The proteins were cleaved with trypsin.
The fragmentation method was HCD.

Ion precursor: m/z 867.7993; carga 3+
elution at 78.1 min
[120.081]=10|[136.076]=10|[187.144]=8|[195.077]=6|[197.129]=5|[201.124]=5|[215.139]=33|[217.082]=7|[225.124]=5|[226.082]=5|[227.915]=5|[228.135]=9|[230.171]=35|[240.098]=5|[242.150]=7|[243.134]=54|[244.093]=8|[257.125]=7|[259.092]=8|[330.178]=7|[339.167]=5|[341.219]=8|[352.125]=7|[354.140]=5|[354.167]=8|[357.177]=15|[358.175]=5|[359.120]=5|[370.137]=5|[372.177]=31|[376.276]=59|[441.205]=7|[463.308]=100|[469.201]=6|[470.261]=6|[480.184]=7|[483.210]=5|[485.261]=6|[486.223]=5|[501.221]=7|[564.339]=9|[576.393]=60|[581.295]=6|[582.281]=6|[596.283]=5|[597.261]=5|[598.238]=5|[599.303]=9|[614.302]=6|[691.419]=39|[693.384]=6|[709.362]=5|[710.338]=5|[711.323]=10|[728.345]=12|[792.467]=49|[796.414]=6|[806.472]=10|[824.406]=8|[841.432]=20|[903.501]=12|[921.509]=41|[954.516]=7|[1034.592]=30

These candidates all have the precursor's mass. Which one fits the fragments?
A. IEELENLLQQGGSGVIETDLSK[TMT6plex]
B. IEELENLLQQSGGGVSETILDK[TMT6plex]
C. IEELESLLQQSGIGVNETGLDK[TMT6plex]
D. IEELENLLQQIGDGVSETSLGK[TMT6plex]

The answer is A, IEELENLLQQGGSGVIETDLSK[TMT6plex].

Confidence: 0.99
Annotated peaks:
- LS internal, 201.124
- a2, 215.139
- TD internal, 217.082
- b2-H2O, 225.124
- EN-H2O internal, 226.082
- NL internal, 228.135
- intact tag, 230.171
- LQ internal, 242.150
- b2, 243.134
- EN internal, 244.093
- QQ internal, 257.125
- EE internal, 259.092
- LEN-H2O internal, 339.167
- NLL internal, 341.219
- b3-H2O, 354.167
- LEN internal, 357.177
- b3, 372.177
- y1, 376.276
- y2, 463.308
- LENL internal, 470.261
- b4, 485.261
- ELEN internal, 486.223
- EELE internal, 501.221
- y3, 576.393
- b5, 614.302
- y4, 691.419
- b6-H2O, 710.338
- b6-NH3, 711.323
- b6, 728.345
- y5, 792.467
- b7-NH3, 824.406
- b7, 841.432
- y6-H2O, 903.501
- y6, 921.509
- b8, 954.516
- y7, 1034.592